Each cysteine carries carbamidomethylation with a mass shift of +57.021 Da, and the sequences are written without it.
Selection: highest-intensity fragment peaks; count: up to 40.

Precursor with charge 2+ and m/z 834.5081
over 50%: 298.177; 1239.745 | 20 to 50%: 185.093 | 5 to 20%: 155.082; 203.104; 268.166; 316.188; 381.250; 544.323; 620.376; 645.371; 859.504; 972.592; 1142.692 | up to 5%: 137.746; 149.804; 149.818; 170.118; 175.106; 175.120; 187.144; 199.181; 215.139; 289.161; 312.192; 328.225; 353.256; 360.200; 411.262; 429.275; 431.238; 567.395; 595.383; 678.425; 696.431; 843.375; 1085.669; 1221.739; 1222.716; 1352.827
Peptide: TTLLPGLLK(hib)TIAANR, 90%
Calculated mass: 1666.9982 Da
Error: +2.1 ppm
Explained intensity: 92%
Cleavages seen: 13 of 14
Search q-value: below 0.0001
Protein: Phenylalanine--tRNA ligase beta subunit (Farsb, Q9WUA2)
Protein positions: 452-466
Order not shown by the fragments: none
Fragment ions:
int PG: 155.082
a2: 175.106
y1: 175.120
b2-H2O: 185.093
int TL-CO: 187.144
b2: 203.104
int TL: 215.139
int LPG: 268.166
y2: 289.161
b3-H2O: 298.177
b3: 316.188
int LK(hib): 328.225
y3: 360.200
int LLPG: 381.250
b4-H2O: 411.262
b4: 429.275
y4: 431.238
y5: 544.323
int PGLLK(hib): 595.383
y11++: 620.376
y6: 645.371
b7-H2O: 678.425
b7: 696.431
y7: 859.504
y8: 972.592
y9: 1085.669
y10: 1142.692
y11-H2O: 1221.739
y11-NH3: 1222.716
y11: 1239.745
y12: 1352.827

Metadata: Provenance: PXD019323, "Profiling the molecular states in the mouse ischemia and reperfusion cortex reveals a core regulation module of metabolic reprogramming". This sample is of Mus musculus origin. The peptides come from proteins digested with trypsin. The spectra come from Q Exactive Plus, and fragmentation was by HCD.